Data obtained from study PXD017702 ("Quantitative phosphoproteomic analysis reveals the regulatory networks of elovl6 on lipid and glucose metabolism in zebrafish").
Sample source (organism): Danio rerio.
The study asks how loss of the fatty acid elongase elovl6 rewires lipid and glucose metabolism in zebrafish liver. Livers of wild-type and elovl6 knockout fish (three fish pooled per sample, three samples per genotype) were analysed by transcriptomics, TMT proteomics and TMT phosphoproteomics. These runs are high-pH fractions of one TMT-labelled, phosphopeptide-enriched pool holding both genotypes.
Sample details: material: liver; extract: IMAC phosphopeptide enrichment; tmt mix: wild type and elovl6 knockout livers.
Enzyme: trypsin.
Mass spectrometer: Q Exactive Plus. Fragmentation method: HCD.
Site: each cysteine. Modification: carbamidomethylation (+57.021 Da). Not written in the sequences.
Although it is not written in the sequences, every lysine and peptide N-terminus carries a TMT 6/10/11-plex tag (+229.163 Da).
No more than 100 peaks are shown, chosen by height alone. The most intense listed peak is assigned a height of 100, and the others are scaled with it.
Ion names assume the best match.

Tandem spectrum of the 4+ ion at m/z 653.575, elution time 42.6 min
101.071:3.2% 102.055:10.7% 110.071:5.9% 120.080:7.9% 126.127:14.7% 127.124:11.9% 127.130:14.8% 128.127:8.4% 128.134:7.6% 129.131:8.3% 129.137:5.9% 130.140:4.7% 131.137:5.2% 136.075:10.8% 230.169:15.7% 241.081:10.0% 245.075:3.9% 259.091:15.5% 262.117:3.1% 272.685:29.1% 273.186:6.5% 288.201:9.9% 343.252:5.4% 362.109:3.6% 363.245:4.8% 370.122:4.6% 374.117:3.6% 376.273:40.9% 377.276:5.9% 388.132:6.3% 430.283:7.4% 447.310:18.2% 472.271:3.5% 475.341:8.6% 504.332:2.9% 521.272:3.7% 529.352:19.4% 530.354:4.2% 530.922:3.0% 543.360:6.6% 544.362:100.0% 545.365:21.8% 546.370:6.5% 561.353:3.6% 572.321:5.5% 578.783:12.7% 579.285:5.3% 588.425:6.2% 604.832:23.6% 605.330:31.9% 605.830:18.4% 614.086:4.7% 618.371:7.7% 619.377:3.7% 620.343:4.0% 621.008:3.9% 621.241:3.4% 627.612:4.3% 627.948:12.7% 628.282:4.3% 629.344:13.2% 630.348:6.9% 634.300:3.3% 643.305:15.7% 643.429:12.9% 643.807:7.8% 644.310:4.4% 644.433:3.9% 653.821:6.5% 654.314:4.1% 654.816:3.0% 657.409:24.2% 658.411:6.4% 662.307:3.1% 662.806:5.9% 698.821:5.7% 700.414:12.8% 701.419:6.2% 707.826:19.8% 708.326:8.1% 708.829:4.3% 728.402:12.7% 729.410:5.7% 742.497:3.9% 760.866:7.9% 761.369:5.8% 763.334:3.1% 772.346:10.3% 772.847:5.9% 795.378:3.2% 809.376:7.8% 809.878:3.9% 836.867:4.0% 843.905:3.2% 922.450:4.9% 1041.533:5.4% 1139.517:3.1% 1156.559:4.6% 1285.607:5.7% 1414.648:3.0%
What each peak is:
376.273: y1
447.310: y2
544.362: y3
272.685: y3++
643.429: y4
742.497: y5
343.252: b1
430.283: b2
529.352: b3
657.409: b4
1139.517: b8
1041.533: b8-H3PO4
1156.559: b9-H3PO4
1285.607: b10-H3PO4
1414.648: b11-H3PO4
370.122: int EEE-H2O
374.117: int EDE
388.132: int EEE
101.071: Q immonium
102.055: E immonium
230.169: whole tag
126.127: tag reporter
127.124: tag reporter
127.130: tag reporter
128.127: tag reporter
128.134: tag reporter
129.131: tag reporter
129.137: tag reporter
130.140: tag reporter
131.137: tag reporter
273.186: y3++ M+1
377.276: y1 M+1
530.354: b3 M+1
545.365: y3 M+1
546.370: y3 M+2
644.433: y4 M+1
658.411: b4 M+1
Sequence: LSVQAS(+79.97)DEDEEEEVVVPAK
Estimated confidence: secure, 99%
PTMs: phosphorylation on S6; Theoretical neutral mass: 2610.2719 Da; Intensity explained: 50%; Protein match: ATP-binding cassette sub-family F member 1 (abcf1, Q6NV15); Location: 93-111; Species: Danio rerio; Order not fixed by the main ion series: A5-E8, D9-V14